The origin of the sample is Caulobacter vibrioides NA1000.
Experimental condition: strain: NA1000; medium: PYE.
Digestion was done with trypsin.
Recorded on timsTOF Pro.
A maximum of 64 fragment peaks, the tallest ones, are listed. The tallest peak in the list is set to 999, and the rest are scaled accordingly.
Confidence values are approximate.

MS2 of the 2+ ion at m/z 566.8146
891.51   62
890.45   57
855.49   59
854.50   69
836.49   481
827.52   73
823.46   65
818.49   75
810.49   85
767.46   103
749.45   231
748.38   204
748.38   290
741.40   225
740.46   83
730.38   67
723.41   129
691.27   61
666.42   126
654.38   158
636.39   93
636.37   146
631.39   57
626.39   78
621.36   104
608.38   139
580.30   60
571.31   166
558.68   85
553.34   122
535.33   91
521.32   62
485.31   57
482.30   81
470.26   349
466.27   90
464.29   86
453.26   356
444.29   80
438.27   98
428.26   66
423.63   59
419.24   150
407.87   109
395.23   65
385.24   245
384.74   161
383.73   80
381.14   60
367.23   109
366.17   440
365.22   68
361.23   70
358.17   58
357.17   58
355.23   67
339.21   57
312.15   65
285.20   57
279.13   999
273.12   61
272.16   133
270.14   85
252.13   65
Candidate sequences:
#1 LGLTPATISPY [99%]
Modified residues: none; Calculated mass: 1131.6176 Da; Precursor mass error: -2.6 ppm; Taxon: Caulobacter vibrioides; Measured neutral mass: 1131.615 Da; Peptide ends: one end was not made by the enzyme; Order not fixed by the main ion series: L1-T4, P10-Y11
Fragment ions: 252.13 [internal TPA-H2O] | 270.14 [internal TPA] | 279.13 [y2] | 366.17 [y3] | 367.23 [b4-H2O] | 385.24 [b4] | 464.29 [b5-H2O] | 470.26 [internal PATIS] | 482.30 [b5] | 535.33 [b6-H2O] | 553.34 [b6] | 580.30 [y5] | 626.39 [a7] | 636.37 [b7-H2O] | 654.38 [b7] | 730.38 [y7-H2O] | 748.38 [y7] | 749.45 [b8-H2O] | 767.46 [b8] | 836.49 [b9-H2O] | 854.50 [b9]